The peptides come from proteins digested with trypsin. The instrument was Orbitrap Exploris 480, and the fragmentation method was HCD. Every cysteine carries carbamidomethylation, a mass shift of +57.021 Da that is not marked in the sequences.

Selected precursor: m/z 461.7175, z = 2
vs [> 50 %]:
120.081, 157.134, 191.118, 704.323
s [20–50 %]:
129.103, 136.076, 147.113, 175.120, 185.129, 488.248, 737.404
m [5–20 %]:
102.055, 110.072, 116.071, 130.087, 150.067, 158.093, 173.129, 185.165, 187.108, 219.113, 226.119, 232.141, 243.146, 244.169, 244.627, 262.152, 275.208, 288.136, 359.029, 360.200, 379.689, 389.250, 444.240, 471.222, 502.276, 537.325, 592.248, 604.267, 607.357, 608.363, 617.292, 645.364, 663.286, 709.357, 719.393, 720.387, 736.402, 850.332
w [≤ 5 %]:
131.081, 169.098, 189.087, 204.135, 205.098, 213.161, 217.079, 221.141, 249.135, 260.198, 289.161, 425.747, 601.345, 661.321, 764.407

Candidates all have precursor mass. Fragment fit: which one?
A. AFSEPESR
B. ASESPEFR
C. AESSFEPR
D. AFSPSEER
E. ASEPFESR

A

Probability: 99%
Peak identities: 102.055: imm(E) | 120.081: imm(F) | 158.093: y1-NH3 | 175.120: y1 | 191.118: a2 | 219.113: b2 | 244.627: y4^2 | 262.152: y2 | 288.136: b3-H2O | 471.222: y4-NH3 | 488.248: y4 | 617.292: y5 | 704.323: y6